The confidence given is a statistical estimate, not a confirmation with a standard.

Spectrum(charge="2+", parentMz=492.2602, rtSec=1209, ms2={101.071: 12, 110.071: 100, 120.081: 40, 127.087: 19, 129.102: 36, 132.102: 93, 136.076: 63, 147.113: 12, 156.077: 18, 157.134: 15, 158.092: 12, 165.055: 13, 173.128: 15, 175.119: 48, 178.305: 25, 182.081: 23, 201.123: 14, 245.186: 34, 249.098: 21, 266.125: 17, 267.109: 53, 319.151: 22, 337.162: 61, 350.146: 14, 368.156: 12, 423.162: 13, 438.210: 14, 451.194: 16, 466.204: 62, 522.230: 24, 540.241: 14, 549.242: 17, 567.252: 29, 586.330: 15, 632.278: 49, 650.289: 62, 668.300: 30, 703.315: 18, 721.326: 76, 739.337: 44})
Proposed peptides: {"AQHETTALL": 0.99}
Modifications: none | Monoisotopic mass: 982.5084 Da | Mass error: -2.6 ppm | Bonds covered: 6 of 8 | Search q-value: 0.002 | Source protein: Large ribosomal subunit protein eL33 (O3P69_017213, A0AAW0TVC5) | Protein positions: 40-48 | Protein's organism: Scylla paramamosain | Residues the ladder does not order: A1-H3
Ion assignments:
101.071: Q immonium
110.071: H immonium
132.102: y(1)
245.186: y(2)
249.098: internal HE-H2O
266.125: internal QH
267.109: internal HE
319.151: b(3)-H2O
337.162: b(3)
350.146: internal HET-H2O
368.156: internal HET
438.210: a(4)
466.204: b(4)
549.242: b(5)-H2O
567.252: b(5)
650.289: b(6)-H2O
668.300: b(6)
721.326: b(7)-H2O
739.337: b(7)

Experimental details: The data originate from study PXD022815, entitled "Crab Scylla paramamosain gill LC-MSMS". Sample species: Scylla paramamosain. The proteins underwent trypsin digestion. The instrument in this experiment was Orbitrap Fusion Lumos; ions were fragmented by HCD.